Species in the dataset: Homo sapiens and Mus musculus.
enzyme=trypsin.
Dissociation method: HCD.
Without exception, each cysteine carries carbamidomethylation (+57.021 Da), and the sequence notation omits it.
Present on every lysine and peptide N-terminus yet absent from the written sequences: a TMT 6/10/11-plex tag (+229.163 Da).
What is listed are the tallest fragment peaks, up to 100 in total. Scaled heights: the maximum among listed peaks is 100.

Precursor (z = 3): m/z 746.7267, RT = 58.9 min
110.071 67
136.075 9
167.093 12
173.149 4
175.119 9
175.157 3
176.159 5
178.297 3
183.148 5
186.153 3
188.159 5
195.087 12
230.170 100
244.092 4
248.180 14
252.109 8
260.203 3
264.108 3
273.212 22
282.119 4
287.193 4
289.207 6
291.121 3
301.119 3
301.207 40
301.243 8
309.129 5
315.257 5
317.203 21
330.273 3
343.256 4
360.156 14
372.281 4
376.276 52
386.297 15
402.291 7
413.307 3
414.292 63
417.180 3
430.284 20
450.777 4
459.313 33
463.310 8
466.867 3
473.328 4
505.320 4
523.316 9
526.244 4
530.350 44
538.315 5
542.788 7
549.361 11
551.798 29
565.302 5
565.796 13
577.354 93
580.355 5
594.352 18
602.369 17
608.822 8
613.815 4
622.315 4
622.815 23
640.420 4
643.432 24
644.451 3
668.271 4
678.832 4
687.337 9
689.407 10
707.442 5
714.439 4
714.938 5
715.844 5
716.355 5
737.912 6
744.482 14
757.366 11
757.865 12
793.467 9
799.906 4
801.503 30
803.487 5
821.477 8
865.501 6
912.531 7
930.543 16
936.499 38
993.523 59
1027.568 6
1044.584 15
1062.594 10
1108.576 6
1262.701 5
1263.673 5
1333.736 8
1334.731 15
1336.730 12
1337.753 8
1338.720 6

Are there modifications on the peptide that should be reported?
Reportable modification: yes; oxidation on M15.

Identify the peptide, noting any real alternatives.
1) AIYPFDGHNEGTLAM[Oxidation]K, probability 99%

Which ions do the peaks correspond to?
110.071,immonium H
136.075,immonium Y
167.093,int. GH-CO
195.087,int. GH
230.170,cleaved tag
244.092,int. NE
252.109,int. HN
273.212,a1
301.207,b1
309.129,int. GHN
360.156,int. PFD
376.276,y1
386.297,a2
414.292,b2
417.180,int. PFDG
459.313,y2-CH4SO
523.316,y2
530.350,y3-CH4SO
549.361,a3
565.796,b8++
577.354,b3
594.352,y3
613.815,b9-H2O++
622.815,b9++
643.432,y4-CH4SO
678.832,b10-NH3++
687.337,b10++
715.844,b11++
744.482,y5-CH4SO
757.366,b12-H2O++
757.865,b12-NH3++
801.503,y6-CH4SO
821.477,b5
865.501,y6
930.543,y7-CH4SO
936.499,b6
993.523,b7
1044.584,y8-CH4SO
1108.576,y8
Likely also present: SLPIYSPEK, 2+, precursor 746.44. Ions: b2 430.284, y2 505.320, y3 602.369, b4 640.420, y4 689.407, b5 803.487